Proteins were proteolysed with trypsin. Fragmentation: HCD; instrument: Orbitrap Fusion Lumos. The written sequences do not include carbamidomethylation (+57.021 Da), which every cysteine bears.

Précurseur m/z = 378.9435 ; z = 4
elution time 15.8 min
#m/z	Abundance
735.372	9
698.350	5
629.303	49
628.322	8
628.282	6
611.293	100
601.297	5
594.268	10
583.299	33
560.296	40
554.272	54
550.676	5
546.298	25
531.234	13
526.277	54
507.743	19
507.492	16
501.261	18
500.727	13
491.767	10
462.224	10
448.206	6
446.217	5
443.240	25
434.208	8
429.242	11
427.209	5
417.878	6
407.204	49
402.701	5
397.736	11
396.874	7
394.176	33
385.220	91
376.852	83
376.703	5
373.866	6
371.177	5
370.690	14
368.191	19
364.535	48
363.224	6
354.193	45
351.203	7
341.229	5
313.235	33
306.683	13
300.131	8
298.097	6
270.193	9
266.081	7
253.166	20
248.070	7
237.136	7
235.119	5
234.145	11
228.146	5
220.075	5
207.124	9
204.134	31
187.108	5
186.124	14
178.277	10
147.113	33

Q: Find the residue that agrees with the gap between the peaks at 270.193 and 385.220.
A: Gap 115.027: aspartate (D), residue mass 115.027.

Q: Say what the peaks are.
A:
- 147.113: y1
- 234.145: y2
- 394.176: y3
- 531.234: y4
- 628.282: y5
- 376.852: y9^3
- 270.193: b2
- 385.220: b3
- 306.683: b5^2
- 363.224: b6^2
- 443.240: b7^2
- 491.767: b8^2
- 560.296: b9^2
- 373.866: b9^3
- 427.209: b10^3
- 253.166: b2-17
- 368.191: b3-17
- 341.229: ARL internal
- 371.177: LCP internal
- 501.261: ARLC internal

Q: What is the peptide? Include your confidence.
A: {"LRDARLCPHCSK": "confident"}

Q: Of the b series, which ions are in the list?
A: b2, b3, b5, b6, b7, b8, b9 and b10.

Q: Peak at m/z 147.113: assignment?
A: m/z 147.113 represents y1, namely the last residue (K), charge 1+.